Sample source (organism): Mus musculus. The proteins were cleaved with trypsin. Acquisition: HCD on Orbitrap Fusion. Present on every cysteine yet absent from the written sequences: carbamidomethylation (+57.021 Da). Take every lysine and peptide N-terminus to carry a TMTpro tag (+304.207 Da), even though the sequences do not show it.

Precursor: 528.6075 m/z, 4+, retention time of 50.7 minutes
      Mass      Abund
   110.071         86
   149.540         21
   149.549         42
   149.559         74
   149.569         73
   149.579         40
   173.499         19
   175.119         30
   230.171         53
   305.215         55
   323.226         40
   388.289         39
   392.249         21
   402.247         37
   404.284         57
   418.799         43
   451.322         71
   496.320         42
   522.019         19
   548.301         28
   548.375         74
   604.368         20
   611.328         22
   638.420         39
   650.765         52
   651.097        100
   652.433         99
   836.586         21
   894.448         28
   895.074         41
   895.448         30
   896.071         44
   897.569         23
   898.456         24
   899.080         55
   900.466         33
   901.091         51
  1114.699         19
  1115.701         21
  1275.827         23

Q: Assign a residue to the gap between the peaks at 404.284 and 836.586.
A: The step is 432.302; lysine (K) with a TMTpro tag has residue mass 432.302 and matches it.

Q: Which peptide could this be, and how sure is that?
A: VKPPTKPK - very strong

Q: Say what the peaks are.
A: y2 (548.375); y1 (451.322); b1 (404.284); cleaved tag (305.215); b2^2 (418.799); y6^2 (638.420); y6 (1275.827); b2 (836.586); b6^3 (522.019)

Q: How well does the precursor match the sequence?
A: Against the calculated m/z of 528.6069, the error is +1.2 ppm.